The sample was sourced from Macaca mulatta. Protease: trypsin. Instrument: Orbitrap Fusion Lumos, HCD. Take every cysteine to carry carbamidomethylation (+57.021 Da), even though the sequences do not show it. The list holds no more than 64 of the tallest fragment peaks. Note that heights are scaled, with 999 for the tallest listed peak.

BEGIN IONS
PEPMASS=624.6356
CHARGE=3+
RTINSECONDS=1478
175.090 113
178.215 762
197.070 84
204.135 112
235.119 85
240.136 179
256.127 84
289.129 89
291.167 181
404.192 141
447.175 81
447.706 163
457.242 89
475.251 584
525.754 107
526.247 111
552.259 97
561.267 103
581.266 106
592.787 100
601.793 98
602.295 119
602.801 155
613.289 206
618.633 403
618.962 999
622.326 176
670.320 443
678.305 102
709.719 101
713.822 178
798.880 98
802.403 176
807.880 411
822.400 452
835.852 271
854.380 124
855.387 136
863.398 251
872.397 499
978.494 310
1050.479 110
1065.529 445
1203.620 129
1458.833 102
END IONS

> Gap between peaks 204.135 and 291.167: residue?
Between the peaks lies a gap of 87.032, matching serine (S), for which the residue mass is 87.032.

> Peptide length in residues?
It contains 18 residues.

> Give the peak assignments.
y2 (204.135), b2-H2O (240.136), y3 (291.167), b7^2 (404.192), b8^2 (447.706), y5-H2O (457.242), y5 (475.251), b10^2 (525.754), b11-H2O^2 (552.259), b11^2 (561.267), y12-H2O^2 (592.787), y12^2 (601.793), y12^2 M+1 (602.295), y12^2 M+2 (602.801), prec-H2O^3 (618.633), prec-NH3^3 (618.962), y6 (622.326), b6 (670.320), y16-H2O^2 (798.880), y16^2 (807.880), y8 (822.400), b17-H2O^2 (854.380), b17^2 (863.398), y17^2 (872.397), y10 (978.494), y11 (1065.529)

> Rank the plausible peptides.
KETSSHHSGVAEFPSSGK
Confidence: confident, 99%

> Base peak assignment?
At m/z 618.962: prec-NH3^3, corresponding to the whole peptide after loss of ammonia.

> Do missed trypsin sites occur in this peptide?
The number of missed sites is 1: after K1.

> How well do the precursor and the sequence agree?
Since the calculated m/z is 624.6343, the error works out to +2.1 ppm.

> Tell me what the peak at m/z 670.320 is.
The ion observed at m/z 670.320 is b6. It represents the first 6 residues (KETSSH), charge 1+.